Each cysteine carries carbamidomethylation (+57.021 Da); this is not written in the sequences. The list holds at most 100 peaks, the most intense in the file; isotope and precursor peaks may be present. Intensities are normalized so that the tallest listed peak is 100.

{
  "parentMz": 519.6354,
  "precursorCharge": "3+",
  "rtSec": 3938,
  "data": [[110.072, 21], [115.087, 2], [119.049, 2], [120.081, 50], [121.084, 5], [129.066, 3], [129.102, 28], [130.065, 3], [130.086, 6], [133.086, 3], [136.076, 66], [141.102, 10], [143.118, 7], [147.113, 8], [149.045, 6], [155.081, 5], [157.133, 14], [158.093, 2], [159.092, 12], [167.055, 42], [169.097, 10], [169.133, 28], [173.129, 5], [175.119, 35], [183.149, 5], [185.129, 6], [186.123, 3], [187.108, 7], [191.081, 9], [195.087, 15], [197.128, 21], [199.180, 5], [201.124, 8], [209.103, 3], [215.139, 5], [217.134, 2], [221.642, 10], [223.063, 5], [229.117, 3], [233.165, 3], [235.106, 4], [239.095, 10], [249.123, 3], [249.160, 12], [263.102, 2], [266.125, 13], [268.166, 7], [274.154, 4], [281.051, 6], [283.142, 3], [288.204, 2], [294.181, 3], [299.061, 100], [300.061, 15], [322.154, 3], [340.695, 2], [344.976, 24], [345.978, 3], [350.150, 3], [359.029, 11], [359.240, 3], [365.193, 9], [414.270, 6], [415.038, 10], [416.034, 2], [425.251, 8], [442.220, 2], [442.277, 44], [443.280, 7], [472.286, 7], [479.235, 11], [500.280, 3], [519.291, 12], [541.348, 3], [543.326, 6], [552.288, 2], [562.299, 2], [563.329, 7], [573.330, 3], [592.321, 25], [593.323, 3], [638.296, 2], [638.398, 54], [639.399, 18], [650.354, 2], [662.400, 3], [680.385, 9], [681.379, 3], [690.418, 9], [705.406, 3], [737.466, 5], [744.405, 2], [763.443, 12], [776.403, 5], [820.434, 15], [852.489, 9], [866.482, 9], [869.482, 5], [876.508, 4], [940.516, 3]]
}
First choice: GHAVNLLDVPVPVAR
Est. probability: 99%
Precursor error: +0.6 ppm | Share of listed intensity explained: 30% | Bonds covered: 11 of 14 | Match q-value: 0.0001
Assigned peaks:
- 175.119: y1
- 442.277: y4
- 221.642: y4^2+
- 541.348: y5
- 638.398: y6
- 737.466: y7
- 852.489: y8
- 195.087: b2
- 266.125: b3
- 365.193: b4
- 479.235: b5
- 592.321: b6
- 705.406: b7
- 820.434: b8
- 158.093: y1-NH3
- 425.251: y4-NH3
- 268.166: internal PVA
- 294.181: internal PVP
- 110.072: immonium H
- 443.280: y4 iso1
- 593.323: b6 iso1
- 639.399: y6 iso1
Likely co-fragmented peptide: IADFGWSVHAPSLR, charge 3, m/z 519.27; its peaks: b2 185.129, y2 288.204, y4 472.286, y5 543.326, y6 680.385, y8 866.482

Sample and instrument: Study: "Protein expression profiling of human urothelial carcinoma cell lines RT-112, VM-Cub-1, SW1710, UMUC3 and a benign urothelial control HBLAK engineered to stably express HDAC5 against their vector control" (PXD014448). The sample comes from Homo sapiens. Experimental condition: strain: VM-CUB-1; material: cultured cells; genotype: empty vector control; health: urothelial carcinoma; medium: DMEM GlutaMAX with 10% fetal calf serum. The protein sample was treated with trypsin for digestion. Which instrument and fragmentation? Q Exactive and HCD.